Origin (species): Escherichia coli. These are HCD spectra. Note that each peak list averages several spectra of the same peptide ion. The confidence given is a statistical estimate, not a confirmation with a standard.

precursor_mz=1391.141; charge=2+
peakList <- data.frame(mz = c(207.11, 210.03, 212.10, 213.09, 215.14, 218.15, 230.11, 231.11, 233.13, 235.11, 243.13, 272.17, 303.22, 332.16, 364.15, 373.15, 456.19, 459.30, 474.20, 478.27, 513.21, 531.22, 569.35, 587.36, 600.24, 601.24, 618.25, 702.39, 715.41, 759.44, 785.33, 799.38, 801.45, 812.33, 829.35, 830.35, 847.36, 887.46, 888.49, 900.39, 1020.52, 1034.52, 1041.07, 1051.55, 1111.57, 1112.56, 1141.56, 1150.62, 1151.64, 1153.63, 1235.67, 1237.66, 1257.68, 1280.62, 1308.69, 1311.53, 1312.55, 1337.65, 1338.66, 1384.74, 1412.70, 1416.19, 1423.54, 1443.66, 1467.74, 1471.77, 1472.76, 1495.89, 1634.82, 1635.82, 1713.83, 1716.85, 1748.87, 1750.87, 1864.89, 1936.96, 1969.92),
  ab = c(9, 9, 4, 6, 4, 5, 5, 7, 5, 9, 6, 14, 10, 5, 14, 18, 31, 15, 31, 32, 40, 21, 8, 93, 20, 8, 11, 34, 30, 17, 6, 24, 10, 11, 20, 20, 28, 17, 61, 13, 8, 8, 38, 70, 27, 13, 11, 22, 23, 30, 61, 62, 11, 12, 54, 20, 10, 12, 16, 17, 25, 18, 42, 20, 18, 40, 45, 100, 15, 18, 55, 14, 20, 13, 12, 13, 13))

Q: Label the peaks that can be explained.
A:
303.22 → y2 +KR
459.30 → y4 +GV
587.36 → y5 +Q
702.39 → y6 +D
801.45 → y7 +V
888.49 → y8 +S
1051.55 → y9 +Y
1150.62 → y10 +V
1237.66 → y11 +S
1308.69 → y12 +A
1471.77 → y13 +Y
1634.82 → y14 +Y
1748.87 → y15 +N
373.15 → b3 +Q[Gln->pyro-Glu]FN
474.20 → b4 +T
531.22 → b5 +G
618.25 → b6 +S
847.36 → b8 +QT
1034.52 → y9-17
456.19 → b4-18
513.21 → b5-18
600.24 → b6-18
829.35 → b8-18
900.39 → b9-18
231.11 → a2
207.11 → internal YA-28
212.10 → internal QT-18
230.11 → internal QT
235.11 → internal YA
601.24 → b6-18 13C
830.35 → b8-18 13C
1151.64 → y10 13C
1472.76 → y13 13C
1635.82 → y14 13C

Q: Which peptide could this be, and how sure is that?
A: Q[Gln->pyro-Glu]FNTGSQTADNYYASVYSVDQGVKR (high)